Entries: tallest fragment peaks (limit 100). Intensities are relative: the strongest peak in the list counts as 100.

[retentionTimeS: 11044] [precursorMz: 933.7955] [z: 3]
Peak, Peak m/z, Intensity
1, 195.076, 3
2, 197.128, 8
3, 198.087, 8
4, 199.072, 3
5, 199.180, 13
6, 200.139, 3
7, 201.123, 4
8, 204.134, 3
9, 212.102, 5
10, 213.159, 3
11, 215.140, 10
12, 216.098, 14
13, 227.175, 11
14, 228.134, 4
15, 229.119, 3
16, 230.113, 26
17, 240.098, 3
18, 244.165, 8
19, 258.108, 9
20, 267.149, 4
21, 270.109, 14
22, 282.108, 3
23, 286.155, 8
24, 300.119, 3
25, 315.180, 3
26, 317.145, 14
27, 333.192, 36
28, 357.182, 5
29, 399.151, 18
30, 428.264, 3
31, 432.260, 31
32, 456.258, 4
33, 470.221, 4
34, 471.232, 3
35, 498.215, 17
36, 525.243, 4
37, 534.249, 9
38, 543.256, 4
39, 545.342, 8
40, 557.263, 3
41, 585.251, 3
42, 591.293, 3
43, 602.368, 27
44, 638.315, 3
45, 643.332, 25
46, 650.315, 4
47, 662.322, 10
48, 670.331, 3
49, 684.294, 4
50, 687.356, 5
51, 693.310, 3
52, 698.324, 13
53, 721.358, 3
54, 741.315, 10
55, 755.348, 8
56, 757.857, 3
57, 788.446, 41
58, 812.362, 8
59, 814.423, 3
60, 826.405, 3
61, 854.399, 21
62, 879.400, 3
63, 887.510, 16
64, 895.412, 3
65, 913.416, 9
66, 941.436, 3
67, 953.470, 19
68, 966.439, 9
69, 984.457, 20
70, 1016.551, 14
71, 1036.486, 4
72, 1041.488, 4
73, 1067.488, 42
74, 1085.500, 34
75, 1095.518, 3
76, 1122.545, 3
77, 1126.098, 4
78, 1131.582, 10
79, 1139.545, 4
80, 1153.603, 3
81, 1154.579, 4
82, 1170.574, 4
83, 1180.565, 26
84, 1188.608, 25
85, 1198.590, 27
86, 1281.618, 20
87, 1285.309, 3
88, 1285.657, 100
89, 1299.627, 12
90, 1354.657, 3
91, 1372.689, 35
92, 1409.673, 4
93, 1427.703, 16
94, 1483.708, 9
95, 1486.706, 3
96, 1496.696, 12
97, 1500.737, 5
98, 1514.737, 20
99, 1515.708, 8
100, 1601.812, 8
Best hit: TSSVWHGGTATITQSPGDEVWGIVWK
Certainty: 99%
Not ruled out: none
Chemical formula: C127H187N33O39 | Share of listed intensity explained: 79% | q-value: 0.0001 | Neutral mass: 2798.365 Da
Assigned peaks: internal TI-H2O = 197.13; internal QS-H2O = 198.09; internal EV-CO = 201.12; internal TQ-H2O = 212.10; internal IV = 213.16; internal TI = 215.14; internal QS = 216.10; internal EV = 229.12; internal TQ = 230.11; b3-H2O = 258.11; internal PGD = 270.11; internal VW = 286.16; y2-H2O = 315.18; internal TQS = 317.15; y2 = 333.19; b4-H2O = 357.18; internal PGDE = 399.15; y3 = 432.26; internal VWGI = 456.26; b11-H2O++ = 534.25; b11++ = 543.26; y4 = 545.34; y5 = 602.37; y11++ = 643.33; b13++ = 650.32; a6 = 670.33; internal PGDEVW = 684.29; b6 = 698.32; b7 = 755.35; b15++ = 757.86; y6 = 788.45; b8 = 812.36; b17-NH3++ = 826.41; y7 = 887.51; b9-H2O = 895.41; b9 = 913.42; b10-H2O = 966.44; b10 = 984.46; y8 = 1016.55; b11-H2O = 1067.49; b11 = 1085.50; y9 = 1131.58; y10-H2O = 1170.57; b12-H2O = 1180.57; y10 = 1188.61; b12 = 1198.59; b13-H2O = 1281.62; y11 = 1285.66; b13 = 1299.63; y12-H2O = 1354.66; y12 = 1372.69; b14-H2O = 1409.67; b14 = 1427.70; y13-NH3 = 1483.71; b15-H2O = 1496.70; y13 = 1500.74; b15 = 1514.74; y14 = 1601.81

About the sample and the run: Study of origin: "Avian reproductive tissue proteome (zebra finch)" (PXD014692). Taxonomy: Taeniopygia guttata. Sample details: run type: fraction series; extract: RIPA buffer protein extract, SDS-PAGE in-gel tryptic digest. Proteins were digested with trypsin. The instrument in this experiment was Q Exactive; ions were fragmented by HCD.